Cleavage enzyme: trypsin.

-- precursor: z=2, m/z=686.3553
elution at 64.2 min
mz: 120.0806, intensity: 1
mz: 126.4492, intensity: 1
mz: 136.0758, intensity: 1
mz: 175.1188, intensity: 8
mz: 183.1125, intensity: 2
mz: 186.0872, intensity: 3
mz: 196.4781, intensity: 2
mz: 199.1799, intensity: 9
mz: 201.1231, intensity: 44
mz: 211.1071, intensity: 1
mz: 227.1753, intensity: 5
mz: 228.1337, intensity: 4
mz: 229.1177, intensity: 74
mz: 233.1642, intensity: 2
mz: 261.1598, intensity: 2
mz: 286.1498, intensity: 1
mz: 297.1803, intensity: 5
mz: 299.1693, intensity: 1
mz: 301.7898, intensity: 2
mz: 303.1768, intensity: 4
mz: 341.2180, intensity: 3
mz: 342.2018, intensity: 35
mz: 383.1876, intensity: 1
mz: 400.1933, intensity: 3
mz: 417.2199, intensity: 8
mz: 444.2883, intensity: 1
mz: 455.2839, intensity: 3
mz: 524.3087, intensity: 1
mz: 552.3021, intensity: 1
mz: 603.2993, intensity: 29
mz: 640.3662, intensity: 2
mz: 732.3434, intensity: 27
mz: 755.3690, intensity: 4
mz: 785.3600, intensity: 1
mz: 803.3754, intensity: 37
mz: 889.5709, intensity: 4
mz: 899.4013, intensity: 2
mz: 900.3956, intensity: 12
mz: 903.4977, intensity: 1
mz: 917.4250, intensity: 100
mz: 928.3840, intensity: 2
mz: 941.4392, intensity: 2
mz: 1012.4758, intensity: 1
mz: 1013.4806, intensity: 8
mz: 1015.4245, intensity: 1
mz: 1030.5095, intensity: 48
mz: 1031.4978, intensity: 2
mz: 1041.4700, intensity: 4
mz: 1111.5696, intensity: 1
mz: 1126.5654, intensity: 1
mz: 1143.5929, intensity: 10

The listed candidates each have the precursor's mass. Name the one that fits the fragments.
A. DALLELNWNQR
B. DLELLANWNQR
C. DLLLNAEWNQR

C. Ion types: b and y; matched: 4 for A, 6 for B and 13 for C.

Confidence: 99%
Assignments:
175.1188 → y1
303.1768 → y2
417.2199 → y3
603.2993 → y4
732.3434 → y5
803.3754 → y6
917.4250 → y7
1030.5095 → y8
1143.5929 → y9
229.1177 → b2
342.2018 → b3
455.2839 → b4
640.3662 → b6
286.1498 → y2-NH3
400.1933 → y3-NH3
785.3600 → y6-H2O
899.4013 → y7-H2O
900.3956 → y7-NH3
1013.4806 → y8-NH3
1126.5654 → y9-NH3
211.1071 → b2-H2O
552.3021 → b5-NH3
201.1231 → a2
186.0872 → int. NA
199.1799 → int. LL-CO
227.1753 → int. LL
228.1337 → int. LN
299.1693 → int. LNA
341.2180 → int. LLN